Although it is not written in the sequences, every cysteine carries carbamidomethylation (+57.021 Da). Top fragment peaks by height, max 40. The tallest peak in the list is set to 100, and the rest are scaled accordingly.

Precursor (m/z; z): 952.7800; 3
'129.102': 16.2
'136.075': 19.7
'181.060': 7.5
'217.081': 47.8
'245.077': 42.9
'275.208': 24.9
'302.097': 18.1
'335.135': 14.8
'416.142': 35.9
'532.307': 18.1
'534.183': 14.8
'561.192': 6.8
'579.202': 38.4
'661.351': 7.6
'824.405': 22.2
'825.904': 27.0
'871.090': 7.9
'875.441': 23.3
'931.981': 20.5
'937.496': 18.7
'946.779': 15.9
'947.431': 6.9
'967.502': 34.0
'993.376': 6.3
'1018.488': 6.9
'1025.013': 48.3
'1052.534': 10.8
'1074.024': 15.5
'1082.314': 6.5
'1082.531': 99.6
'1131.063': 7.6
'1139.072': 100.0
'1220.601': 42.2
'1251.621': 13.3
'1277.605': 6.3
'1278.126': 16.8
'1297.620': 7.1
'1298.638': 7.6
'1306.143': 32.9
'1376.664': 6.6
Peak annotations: y2 +KK at 275.21 | y5 +AGE at 532.31 | y6 +E at 661.35 | y7 +Y at 824.41 | y8 +L at 937.50 | y9 +D at 1052.53 | y11 +AQ at 1251.62 | y14++ +RQD at 825.90 | y15++ +V at 875.44 | y16++ +L at 931.98 | y17++ +A at 967.50 | y18++ +D at 1025.01 | y19++ +D at 1082.53 | y20++ +L at 1139.07 | y21++ +Y at 1220.60 | y23++ +GN at 1306.14 | y23+++ at 871.09 | b2 +DE at 245.08 | b3 +G at 302.10 | b4 +N at 416.14 | b5 +Y at 579.20 | b9 at 993.38 | y1-H2O at 129.10 | y19-NH3++ at 1074.02 | y23-NH3++ at 1297.62 | b5-H2O at 561.19 | a2 at 217.08 | parent-NH3+++ at 946.78 | int GNY at 335.14 | imm Y at 136.08
Rank 1: DEGNYLDDALVRQDAQDLYEAGEKK selected as M+1
Reliability: probable, 90%
Runners-up: none
Modified residues: none
Chemical formula: C121H187N33O47
Bond coverage: 17 of 24
Protein match: Annexin A4 (ANXA4, P09525)
Species: Homo sapiens

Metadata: The material is from Homo sapiens. Proteins were proteolysed with trypsin. Fragmented by HCD.